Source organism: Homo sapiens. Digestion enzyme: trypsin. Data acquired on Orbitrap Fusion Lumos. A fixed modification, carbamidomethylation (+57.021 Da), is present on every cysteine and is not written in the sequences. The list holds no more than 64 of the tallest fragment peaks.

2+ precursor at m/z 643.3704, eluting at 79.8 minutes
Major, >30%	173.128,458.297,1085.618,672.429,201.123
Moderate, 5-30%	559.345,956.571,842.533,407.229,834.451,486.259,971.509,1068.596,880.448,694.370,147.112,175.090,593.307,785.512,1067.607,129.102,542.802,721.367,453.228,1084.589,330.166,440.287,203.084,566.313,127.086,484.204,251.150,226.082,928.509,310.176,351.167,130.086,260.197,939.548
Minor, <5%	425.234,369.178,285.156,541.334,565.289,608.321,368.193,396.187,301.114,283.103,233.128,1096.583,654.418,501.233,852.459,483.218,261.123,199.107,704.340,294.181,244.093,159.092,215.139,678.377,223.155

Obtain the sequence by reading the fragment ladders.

Neutral precursor mass: 1284.726 Da, from m/z 643.3704 at charge 2+.

y ions read from the C-terminal end; the starting point is water plus a proton (19.018):
y1 147.112: +128.094 = K
y2 260.197: +113.085 = L/I
y4 458.297: +198.100 = a gap that fits P + T (order open)
y5 559.345: +101.048 = T
y6 672.429: +113.084 = L/I
y7 785.512: +113.083 = L/I
y8 842.533: +57.021 = G
y9 956.571: +114.038 = N
y10 1085.618: +129.047 = E
From the last y ion to the whole peptide (MH+): 200.12 = a gap that fits L/I + S, or T + V (order open)

The b ladder begins at 1.007 (a proton) and is read from the N-terminus:
b2 201.123: +200.116 = a gap that fits L/I + S, or T + V (order open)
b3 330.166: +129.043 = E
b5 501.233: +171.067 = a gap that fits G + N (order open)

Result: [200.116]ENGLLT[198.100]LK, incomplete where a mass is shown. Mass does not tell L from I, so L stands for either.

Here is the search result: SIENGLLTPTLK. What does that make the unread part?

The gap of 200.116 is SI, calculated 200.116.
The gap of 198.100 is PT, calculated 198.100.
The peptide's calculated mass is 1284.729 Da.

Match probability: 99%
Labelled peaks: 173.128 a2+, 458.297 y4+, 1085.618 y10+, 672.429 y6+, 201.123 b2+, 559.345 y5+, 956.571 y9+, 842.533 y8+, 1068.596 y10-NH3+, 147.112 y1+, 785.512 y7+, 1067.607 y10-H2O+, 129.102 y1-H2O+, 330.166 b3+, 440.287 y4-H2O+, 484.204 b5-NH3+, 226.082 internal EN-H2O, 130.086 y1-NH3+, 260.197 y2+, 939.548 y9-NH3+, 285.156 internal NGL, 541.334 y5-H2O+, 301.114 internal ENG, 283.103 internal ENG-H2O, 654.418 y6-H2O+, 501.233 b5+, 483.218 b5-H2O+, 199.107 internal TP, 244.093 internal EN, 215.139 internal LT